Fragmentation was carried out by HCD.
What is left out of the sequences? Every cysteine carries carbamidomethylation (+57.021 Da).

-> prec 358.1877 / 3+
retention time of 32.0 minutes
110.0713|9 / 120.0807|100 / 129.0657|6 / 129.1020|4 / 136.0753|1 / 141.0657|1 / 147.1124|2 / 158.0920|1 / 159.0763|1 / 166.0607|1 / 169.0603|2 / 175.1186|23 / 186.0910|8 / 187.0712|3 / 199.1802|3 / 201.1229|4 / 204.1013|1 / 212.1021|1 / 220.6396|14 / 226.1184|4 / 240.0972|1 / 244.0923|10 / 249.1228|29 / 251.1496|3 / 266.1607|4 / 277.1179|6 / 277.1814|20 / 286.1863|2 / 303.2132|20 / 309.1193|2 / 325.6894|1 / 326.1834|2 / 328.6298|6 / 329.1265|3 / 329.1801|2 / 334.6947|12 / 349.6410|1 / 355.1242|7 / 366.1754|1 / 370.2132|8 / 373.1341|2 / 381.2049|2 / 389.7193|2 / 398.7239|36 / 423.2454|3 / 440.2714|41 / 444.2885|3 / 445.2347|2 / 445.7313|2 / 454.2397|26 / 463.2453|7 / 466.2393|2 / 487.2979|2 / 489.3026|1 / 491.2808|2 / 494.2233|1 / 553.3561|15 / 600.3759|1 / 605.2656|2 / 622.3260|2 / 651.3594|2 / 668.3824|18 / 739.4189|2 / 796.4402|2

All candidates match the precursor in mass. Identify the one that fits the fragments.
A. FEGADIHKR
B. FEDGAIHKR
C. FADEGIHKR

FEGADIHKR, labeled A. Matches among the b and y ions: 14 for A, 10 for B and 9 for C.

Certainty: 99%
Peak annotations:
- 120.0807: imm F
- 440.2714: y3
- 398.7239: y7++
- 249.1228: a2
- 454.2397: y8-H2O++
- 175.1186: y1
- 277.1814: y4++
- 303.2132: y2
- 668.3824: y5
- 553.3561: y4
- 220.6396: y3++
- 334.6947: y5++
- 244.0923: int(GAD)
- 110.0713: imm H
- 370.2132: y6++
- 463.2453: y8++
- 129.0657: int(GA)
- 277.1179: b2
- 266.1607: int(HK)
- 251.1496: int(IH)
- 187.0712: int(EG)
- 423.2454: y3-NH3
- 739.4189: y6
- 389.7193: y7-H2O++
- 796.4402: y7
- 169.0603: int(EG-H2O)
- 286.1863: y2-NH3
- 373.1341: int(EGAD)
- 326.1834: y5-NH3++
- 651.3594: y5-NH3
- 158.0920: y1-NH3
- 159.0763: int(EG-CO)
- 325.6894: y5-H2O++
- 366.1754: int(DIH)